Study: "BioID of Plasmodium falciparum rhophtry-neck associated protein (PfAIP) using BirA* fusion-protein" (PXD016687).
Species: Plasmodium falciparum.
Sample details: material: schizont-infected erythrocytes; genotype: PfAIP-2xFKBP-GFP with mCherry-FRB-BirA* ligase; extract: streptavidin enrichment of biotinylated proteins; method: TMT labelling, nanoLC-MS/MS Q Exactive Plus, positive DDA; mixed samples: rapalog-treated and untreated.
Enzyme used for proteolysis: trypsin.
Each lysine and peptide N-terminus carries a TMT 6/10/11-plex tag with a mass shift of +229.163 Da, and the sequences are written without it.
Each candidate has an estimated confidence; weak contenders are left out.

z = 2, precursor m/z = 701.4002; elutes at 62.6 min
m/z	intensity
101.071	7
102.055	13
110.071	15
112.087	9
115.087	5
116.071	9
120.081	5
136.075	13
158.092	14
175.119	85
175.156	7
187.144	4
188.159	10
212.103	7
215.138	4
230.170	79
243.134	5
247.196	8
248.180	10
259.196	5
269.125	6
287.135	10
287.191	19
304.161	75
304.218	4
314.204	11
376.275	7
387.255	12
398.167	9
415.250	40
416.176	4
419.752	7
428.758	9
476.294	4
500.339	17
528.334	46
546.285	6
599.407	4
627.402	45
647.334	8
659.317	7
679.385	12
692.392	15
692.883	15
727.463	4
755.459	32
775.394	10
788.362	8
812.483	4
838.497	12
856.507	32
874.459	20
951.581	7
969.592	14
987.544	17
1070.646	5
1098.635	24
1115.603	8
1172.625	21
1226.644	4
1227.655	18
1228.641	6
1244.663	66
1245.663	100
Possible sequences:
* GQIVQTLEER | 0.99
Formula: C57[13C]4H105N16[15N]O20; Theoretical neutral mass: 1400.7826 Da; Error: +2.3 ppm; Explained intensity: 65%; Protein's organism: Plasmodium falciparum; Stretches of unproven order: none
Assignments: imm(Q) = 101.071; imm(E) = 102.055; imm(R-NH3) = 112.087; y(1)-NH3 = 158.092; y(1) = 175.119; int TL-CO = 187.144; int TL = 215.138; cleaved tag = 230.170; int LE = 243.134; a(1) = 259.196; y(2)-NH3 = 287.135; b(1) = 287.191; y(2) = 304.161; a(2) = 387.255; b(2) = 415.250; y(3)-NH3 = 416.176; a(3) = 500.339; b(3) = 528.334; y(4) = 546.285; a(4) = 599.407; b(4) = 627.402; y(5) = 647.334; precursor-H2O++ = 692.392; precursor-NH3++ = 692.883; a(5) = 727.463; b(5) = 755.459; y(6) = 775.394; b(6)-H2O = 838.497; b(6) = 856.507; y(7) = 874.459; b(7)-H2O = 951.581; b(7) = 969.592; y(8) = 987.544; b(8) = 1098.635; y(9) = 1115.603